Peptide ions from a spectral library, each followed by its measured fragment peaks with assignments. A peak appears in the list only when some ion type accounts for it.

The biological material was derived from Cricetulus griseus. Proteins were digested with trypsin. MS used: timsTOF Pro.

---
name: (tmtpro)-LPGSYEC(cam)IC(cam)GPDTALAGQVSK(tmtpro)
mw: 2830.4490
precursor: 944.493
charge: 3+
moz: [136.08, 822.50, 538.35, 893.53, 1224.64, 418.30, 637.42, 951.50, 695.89, 451.33, 313.19, 1006.62]
I: [100, 88, 65, 45, 33, 32, 31, 20, 16, 12, 12, 10]
annotation: ["imm Y", "y(5)", "y(2)", "y(6)", "b(8)", "b(1)", "y(3)", "b(6)", "y(11)++", "y(1)", "int(ALAG)", "y(7)"]
ID confidence: 99%

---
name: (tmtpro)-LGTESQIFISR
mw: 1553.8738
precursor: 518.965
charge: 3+
moz: [120.08, 522.31, 158.09, 635.39, 475.32, 418.30, 746.42, 576.36, 548.37, 102.06, 705.40, 902.48, 774.42, 850.47, 447.33, 262.15, 357.23, 504.29, 687.40, 375.24]
I: [100, 26, 17, 14, 13, 11, 9, 8, 6, 5, 5, 4, 4, 3, 3, 2, 2, 2, 2, 2]
annotation: ["imm F", "y(4)", "y(1)-NH3", "y(5)", "b(2)", "b(1)", "y(6)-NH3", "b(3)", "a(3)", "imm E", "b(4)", "b(6)-H2O", "b(5)-H2O", "y(7)", "a(2)", "y(2)", "y(3)-H2O", "y(4)-H2O", "b(4)-H2O", "y(3)"]
ID confidence: 99%

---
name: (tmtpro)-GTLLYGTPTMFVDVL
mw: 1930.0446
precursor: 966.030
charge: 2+
moz: [1010.59, 136.08, 120.08, 689.45, 852.52, 181.10, 1321.71, 691.31, 1208.68, 909.53, 1190.68, 1682.87, 199.11, 1486.81, 576.36, 992.57, 477.22, 1339.73, 104.06]
I: [100, 52, 37, 29, 24, 23, 23, 22, 19, 17, 14, 12, 11, 8, 7, 4, 3, 3, 2]
annotation: ["b(7)", "imm Y", "imm F", "b(4)", "b(5)", "int(TP-H2O)", "b(10)-H2O", "int(PTMFVD)", "b(9)", "b(6)", "b(9)-H2O", "b(13)-H2O", "int(TP)", "b(11)", "b(3)", "b(7)-H2O", "int(PTMF)", "b(10)", "imm M"]
ID confidence: 99%